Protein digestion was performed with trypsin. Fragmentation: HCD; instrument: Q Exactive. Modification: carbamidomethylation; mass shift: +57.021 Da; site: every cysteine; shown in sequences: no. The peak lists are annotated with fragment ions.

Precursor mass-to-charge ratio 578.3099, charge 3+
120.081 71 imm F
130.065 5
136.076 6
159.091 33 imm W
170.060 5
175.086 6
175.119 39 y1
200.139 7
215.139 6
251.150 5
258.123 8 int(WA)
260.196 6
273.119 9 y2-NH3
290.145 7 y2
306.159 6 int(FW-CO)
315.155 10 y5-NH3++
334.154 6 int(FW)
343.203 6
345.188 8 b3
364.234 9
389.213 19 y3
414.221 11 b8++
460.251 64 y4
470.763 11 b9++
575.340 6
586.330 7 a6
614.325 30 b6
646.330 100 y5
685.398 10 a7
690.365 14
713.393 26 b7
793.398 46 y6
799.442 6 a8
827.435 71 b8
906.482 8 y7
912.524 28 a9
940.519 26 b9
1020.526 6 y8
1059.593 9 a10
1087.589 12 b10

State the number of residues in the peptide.
It contains 15 residues.

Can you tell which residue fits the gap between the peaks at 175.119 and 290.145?
Difference 115.026, in line with aspartate (D) (residue mass 115.027).

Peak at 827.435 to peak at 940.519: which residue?
Between the peaks lies a gap of 113.084, matching leucine or isoleucine (L/I), for which the residue mass is 113.084.

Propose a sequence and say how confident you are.
STRPTAVNLFWAVDR
Confidence: 0.99
Runners-up: none

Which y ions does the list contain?
y1, y2, y3, y4, y5, y6, y7 and y8.

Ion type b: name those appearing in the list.
b3, b6, b7, b8, b9 and b10.